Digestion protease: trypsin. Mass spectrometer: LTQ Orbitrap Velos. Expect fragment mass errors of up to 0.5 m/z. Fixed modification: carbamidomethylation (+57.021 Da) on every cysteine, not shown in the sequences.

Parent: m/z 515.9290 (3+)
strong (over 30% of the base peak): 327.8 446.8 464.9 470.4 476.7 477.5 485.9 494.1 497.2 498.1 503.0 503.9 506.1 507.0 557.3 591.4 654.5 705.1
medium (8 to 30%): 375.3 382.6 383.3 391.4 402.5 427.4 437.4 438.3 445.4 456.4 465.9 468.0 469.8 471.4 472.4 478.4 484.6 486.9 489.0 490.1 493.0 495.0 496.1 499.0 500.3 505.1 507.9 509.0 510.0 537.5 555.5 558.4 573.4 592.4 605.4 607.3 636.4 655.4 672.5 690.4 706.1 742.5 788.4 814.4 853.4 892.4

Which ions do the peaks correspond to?
470.4 -> y4, 557.3 -> y5 +S, 654.5 -> y6 +P, 327.8 -> y6 2+, 892.4 -> b7, 446.8 -> b7 2+, 471.4 -> y4 13C, 558.4 -> y5 13C, 655.4 -> y6 13C

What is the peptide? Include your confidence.
1. YHVSNYQPSPVVR, 99%

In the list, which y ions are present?
y4, y5 and y6.

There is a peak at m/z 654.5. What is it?
At m/z 654.5 the ion is y6, which denotes the last 6 residues (PSPVVR), charge 1+.

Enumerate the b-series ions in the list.
b7.

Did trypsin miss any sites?
No missed cleavages.